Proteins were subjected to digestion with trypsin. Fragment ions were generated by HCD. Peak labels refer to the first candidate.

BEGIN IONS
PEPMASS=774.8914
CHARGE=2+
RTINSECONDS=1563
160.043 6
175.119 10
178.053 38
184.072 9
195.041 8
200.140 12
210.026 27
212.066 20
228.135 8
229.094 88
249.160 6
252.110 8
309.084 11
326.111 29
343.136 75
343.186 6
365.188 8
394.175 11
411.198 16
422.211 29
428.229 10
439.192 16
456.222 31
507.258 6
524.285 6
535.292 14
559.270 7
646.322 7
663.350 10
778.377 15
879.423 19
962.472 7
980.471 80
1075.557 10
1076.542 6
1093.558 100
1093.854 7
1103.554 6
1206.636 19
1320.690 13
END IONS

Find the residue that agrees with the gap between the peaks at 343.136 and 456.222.
With a residue mass of 113.084, leucine or isoleucine (L/I) matches the gap of 113.086.

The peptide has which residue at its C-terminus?
That is lysine (K).

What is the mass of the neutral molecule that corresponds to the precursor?
1547.768 Da = 2 × (m/z − 1.00728).

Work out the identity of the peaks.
[(200.140, "int(NI-28)"), (212.066, "b2-17"), (228.135, "int(NI)"), (229.094, "b2"), (326.111, "b3-17"), (343.136, "b3"), (365.188, "y3"), (422.211, "y4"), (428.229, "a4"), (439.192, "b4-17"), (456.222, "b4"), (535.292, "y5"), (646.322, "y6-17"), (663.350, "y6"), (778.377, "y7"), (879.423, "y8"), (962.472, "y9-18"), (980.471, "y9"), (1075.557, "y10-18"), (1076.542, "y10-17"), (1093.558, "y10"), (1206.636, "y11"), (1320.690, "y12")]

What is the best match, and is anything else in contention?
NNNIITTDQIGSMK (prob. 99%)

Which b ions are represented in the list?
b2, b3 and b4.

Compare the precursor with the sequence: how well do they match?
The calculated m/z is 774.8880, so the error is +4.4 ppm.